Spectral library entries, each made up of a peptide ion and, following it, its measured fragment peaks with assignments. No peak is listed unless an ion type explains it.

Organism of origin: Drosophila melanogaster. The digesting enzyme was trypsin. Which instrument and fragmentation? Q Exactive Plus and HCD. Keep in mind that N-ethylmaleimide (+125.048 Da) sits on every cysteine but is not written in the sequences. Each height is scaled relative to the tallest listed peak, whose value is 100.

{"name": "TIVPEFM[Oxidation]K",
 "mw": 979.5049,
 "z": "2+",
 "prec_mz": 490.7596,
 "mass_to_charge": [70.0659,72.0816,74.0609,84.0815,86.0971,120.0811,129.1024,130.0865,147.1130,187.1443,197.1285,215.1392,227.1028,294.1481,314.2078,334.1594,377.2189,383.6942,441.2169,521.2065,570.2582,603.3140,667.3124,702.3820,766.3810],
 "y": [8,17,3,6,15,4,7,2,4,100,2,84,3,5,8,19,3,5,7,2,3,22,48,14,23],
 "ion": ["imm. P","imm. V","a1","imm. K-NH3","imm. L/I","imm. F","y1-H2O","y1-NH3","y1","a2","b2-H2O","b2","int. PE","y2","b3","y5++","y3-CH4SO","y6++","y3","int. PEFM[Oxidation]","y4","y5-CH4SO","y5","y6-CH4SO","y6"]}
Match confidence: 99%

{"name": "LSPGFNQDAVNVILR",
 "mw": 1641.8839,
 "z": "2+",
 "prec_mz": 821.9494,
 "mass_to_charge": [120.0812,155.0816,173.1287,175.1192,201.1236,288.2032,302.1500,401.2874,416.1928,500.3554,502.2656,544.2526,614.3997,659.2800,712.8864,713.3795,713.4661,721.8916,765.4075,784.5049,812.9441,899.5310,1010.5635,1027.5891,1141.6333,1288.7003,1345.7188,1442.7767],
 "y": [2,4,1,4,1,4,3,5,4,2,2,2,8,4,2,6,4,100,6,7,1,10,1,6,8,2,3,3],
 "ion": ["imm. F","int. PG","a2","y1","b2","y2","int. PGF","y3","int. PGFN","y4","b5","int. PGFNQ","y5","int. PGFNQD","y13-H2O++","y13-NH3++","y6","y13++","y14++","y7","p-H2O++","y8","y9-NH3","y9","y10","y11","y12","y13"]}
Match confidence: 99%

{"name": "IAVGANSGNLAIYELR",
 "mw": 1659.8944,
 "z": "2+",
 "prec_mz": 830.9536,
 "mass_to_charge": [157.1337,175.1192,185.1287,228.1346,284.1969,288.2033,299.1713,313.2240,341.2188,342.1777,384.2602,412.2559,417.2450,580.3094,693.3940,730.3843,738.8951,764.4304,877.5145,991.5583,1048.5782,1135.6115,1249.6537,1320.6946,1377.7135,1476.7847],
 "y": [27,22,91,21,10,28,27,10,12,13,14,11,31,84,47,16,17,75,28,20,79,66,100,29,99,12],
 "ion": ["a2","y1","b2","int. NL","b3","y2","int. NLA","a4","b4","int. VGAN","a5","b5","y3","y4","y5","y14-NH3++","y14++","y6","y7","y8","y9","y10","y11","y12","y13","y14"]}
Match confidence: 99%

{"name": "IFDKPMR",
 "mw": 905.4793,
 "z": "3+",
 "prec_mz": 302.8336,
 "mass_to_charge": [70.0659,84.0815,86.0971,120.0811,175.1191,244.1290,266.1575,323.6710,397.2052,403.2123,531.3070,646.3347],
 "y": [7,26,100,34,46,4,9,8,23,31,9,5],
 "ion": ["imm. P","imm. K-NH3","imm. L/I","imm. F","y1","b4-NH3++","y4++","y5++","y6++","y3","y4","y5"]}
Match confidence: 99%

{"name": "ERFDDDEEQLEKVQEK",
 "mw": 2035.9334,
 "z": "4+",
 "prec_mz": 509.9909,
 "mass_to_charge": [147.1129,268.1401,269.1244,371.7078,380.7136,415.2099,437.2566,492.2779,492.7729,501.2831,503.2804,530.2351,548.2466,556.8008,565.8073,621.3226,630.3289,631.3776,645.2625,663.2736,760.2926,760.4205,778.3003,873.5045,907.3417],
 "y": [86,39,37,37,37,41,85,71,92,51,55,78,39,97,100,76,80,44,85,76,56,47,74,41,39],
 "ion": ["y1","b2-H2O","b2-NH3","y6-H2O++","y6++","b3-H2O","y7++","y8-H2O++","y8-NH3++","y8++","y4","b4-H2O","b4","y9-H2O++","y9++","y10-H2O++","y10++","y5","b5-H2O","b5","b6-H2O","y6","b6","y7","b7"]}
Match confidence: 99%